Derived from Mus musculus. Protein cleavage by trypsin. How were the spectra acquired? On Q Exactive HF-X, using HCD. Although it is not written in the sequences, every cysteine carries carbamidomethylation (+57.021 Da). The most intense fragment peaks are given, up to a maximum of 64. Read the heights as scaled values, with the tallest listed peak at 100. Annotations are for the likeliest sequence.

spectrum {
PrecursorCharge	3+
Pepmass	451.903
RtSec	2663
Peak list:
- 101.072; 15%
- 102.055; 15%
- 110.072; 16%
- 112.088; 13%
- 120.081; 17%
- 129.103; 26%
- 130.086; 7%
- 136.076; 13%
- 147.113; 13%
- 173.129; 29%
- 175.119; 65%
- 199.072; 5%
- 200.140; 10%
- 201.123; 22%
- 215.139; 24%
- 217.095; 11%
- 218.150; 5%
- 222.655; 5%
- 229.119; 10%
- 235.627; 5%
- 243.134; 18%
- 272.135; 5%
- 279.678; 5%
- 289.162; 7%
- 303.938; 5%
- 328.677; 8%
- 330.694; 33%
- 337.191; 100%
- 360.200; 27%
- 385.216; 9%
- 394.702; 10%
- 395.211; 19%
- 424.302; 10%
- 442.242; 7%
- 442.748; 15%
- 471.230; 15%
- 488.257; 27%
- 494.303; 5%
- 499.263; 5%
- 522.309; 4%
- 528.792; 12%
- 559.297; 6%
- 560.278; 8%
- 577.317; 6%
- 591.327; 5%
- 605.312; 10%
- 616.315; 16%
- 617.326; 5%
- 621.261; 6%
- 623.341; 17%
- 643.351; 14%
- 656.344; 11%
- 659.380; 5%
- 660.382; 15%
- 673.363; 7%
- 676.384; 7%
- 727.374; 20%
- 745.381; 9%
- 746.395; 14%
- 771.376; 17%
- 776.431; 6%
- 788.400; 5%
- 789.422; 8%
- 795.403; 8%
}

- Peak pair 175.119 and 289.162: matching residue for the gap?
  Observed difference: 114.043. Matching residue: asparagine (N). Residue mass: 114.043.

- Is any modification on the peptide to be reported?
  Negative.

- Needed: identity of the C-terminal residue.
  R = arginine.

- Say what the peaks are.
  175.119 [y1], 289.162 [y2], 360.200 [y3], 488.257 [y4], 559.297 [y5], 616.315 [y6], 522.309 [b4], 795.403 [b7], 272.135 [y2-NH3], 471.230 [y4-NH3], 591.327 [b5-H2O], 101.072 [immonium Q], 102.055 [immonium E], 112.088 [immonium R-NH3], 120.081 [immonium F]

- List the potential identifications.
  KVFFSEGAQANR (99%)

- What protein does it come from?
  Methylcrotonoyl-CoA carboxylase subunit alpha, mitochondrial (Mccc1, Q99MR8), residues 692 to 703.

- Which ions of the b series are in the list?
  b4 and b7.

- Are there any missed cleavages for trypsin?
  The enzyme failed to cut after K1, giving a count of 1.

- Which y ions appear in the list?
  y1, y2, y3, y4, y5 and y6.